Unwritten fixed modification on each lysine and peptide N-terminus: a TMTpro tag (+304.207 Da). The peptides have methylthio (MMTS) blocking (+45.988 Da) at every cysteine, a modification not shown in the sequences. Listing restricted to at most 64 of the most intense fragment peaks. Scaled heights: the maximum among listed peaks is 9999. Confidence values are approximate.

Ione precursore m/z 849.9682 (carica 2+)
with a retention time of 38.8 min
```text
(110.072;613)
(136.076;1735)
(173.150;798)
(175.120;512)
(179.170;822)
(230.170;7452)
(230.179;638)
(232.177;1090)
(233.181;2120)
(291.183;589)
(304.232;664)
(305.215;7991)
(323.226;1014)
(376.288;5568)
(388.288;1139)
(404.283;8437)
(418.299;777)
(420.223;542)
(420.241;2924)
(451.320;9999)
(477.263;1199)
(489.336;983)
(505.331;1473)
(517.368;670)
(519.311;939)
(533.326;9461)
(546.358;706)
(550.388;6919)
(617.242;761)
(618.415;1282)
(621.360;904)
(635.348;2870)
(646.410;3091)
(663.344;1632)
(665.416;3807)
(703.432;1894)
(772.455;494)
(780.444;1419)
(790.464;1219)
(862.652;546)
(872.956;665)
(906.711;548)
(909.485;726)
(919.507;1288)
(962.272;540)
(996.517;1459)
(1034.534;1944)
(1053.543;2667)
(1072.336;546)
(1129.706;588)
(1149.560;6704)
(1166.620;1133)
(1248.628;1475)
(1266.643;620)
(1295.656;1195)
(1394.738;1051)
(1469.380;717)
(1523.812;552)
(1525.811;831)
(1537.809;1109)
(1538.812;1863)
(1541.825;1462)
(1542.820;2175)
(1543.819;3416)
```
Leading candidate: VELGSEDDVK
Certainty: 99%
Mods: only the fixed ones
Elemental formula: C61[13C]14H125N13[15N]4O26
Explained intensity: 61%
From protein: Heterogeneous nuclear ribonucleoprotein F (HNRNPF, P52597)
Position in protein: 59-68
Organism: Homo sapiens
Termini: one end was not made by the enzyme
Order not shown by the fragments: none
Peak identities:
y1: 451.320
b2: 533.326
b1: 404.283
intact tag: 305.215
y2: 550.388
b8: 1149.560
a1: 376.288
y3: 665.416
b3: 646.410
y7: 1053.543
b7: 1034.534
b4: 703.432
b9: 1248.628
a2: 505.331
y6: 996.517
y4: 780.444
b6: 919.507
a3: 618.415
b5: 790.464
y9: 1295.656
y8: 1166.620
y5: 909.485
b5-H2O: 772.455

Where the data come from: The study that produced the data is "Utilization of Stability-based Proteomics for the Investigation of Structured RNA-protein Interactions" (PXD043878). Sample: Homo sapiens. Recorded for this sample: strain: LNCaP; material: nuclear lysate. Protease used: trypsin. Spectra were acquired by HCD fragmentation; the instrument was Orbitrap Exploris 480.